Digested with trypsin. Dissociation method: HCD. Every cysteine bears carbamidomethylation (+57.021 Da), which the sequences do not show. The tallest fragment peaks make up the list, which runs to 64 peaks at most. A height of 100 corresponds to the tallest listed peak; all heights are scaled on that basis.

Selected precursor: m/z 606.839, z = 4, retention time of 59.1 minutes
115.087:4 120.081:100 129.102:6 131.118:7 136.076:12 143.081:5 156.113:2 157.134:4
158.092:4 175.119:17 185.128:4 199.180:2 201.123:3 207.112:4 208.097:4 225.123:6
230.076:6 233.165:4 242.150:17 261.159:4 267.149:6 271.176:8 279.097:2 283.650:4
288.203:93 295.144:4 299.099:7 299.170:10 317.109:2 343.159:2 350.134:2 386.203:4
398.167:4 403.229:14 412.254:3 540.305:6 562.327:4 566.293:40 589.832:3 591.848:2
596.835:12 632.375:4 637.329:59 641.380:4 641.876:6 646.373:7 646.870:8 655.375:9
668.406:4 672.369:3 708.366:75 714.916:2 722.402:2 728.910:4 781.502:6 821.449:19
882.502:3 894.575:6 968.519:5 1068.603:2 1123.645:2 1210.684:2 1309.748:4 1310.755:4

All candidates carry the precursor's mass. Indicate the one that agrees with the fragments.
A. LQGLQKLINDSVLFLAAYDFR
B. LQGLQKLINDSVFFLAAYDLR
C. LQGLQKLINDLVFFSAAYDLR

Choice B (LQGLQKLINDSVFFLAAYDLR). Matching b and y ions: 13 for A, 20 for B and 16 for C.

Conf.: high
What each peak is: 120.08 -> immonium F | 288.20 -> y2+ | 708.37 -> y6+ | 637.33 -> y5+ | 566.29 -> y4+ | 821.45 -> y7+ | 242.15 -> b2+ | 175.12 -> y1+ | 403.23 -> y3+ | 136.08 -> immonium Y | 596.84 -> b11-H2O++ | 299.17 -> b3+ | 655.38 -> b12++ | 271.18 -> a3+ | 646.87 -> b12-H2O++ isotope | 646.37 -> b12-H2O++ | 299.10 -> internal NDS-H2O | 230.08 -> internal ND | 267.15 -> internal FF-CO | 894.58 -> b8+ | 225.12 -> b2-NH3+ | 968.52 -> y8+ | 143.08 -> internal AA | 295.14 -> internal FF | 185.13 -> internal LA | 115.09 -> internal AA-CO | 1310.76 -> b12+ isotope | 158.09 -> y1-NH3+ | 728.91 -> b13++ | 261.16 -> internal FL | 283.65 -> y4++ | 668.41 -> b6+ | 562.33 -> b10++ | 233.17 -> internal FL-CO | 386.20 -> y3-NH3+ | 1309.75 -> b12+ | 157.13 -> internal LA-CO | 412.25 -> b4+ | 350.13 -> internal AYD | 279.10 -> internal YD | 1210.68 -> b11+ | 343.16 -> internal IND | 317.11 -> internal NDS | 1123.65 -> b10+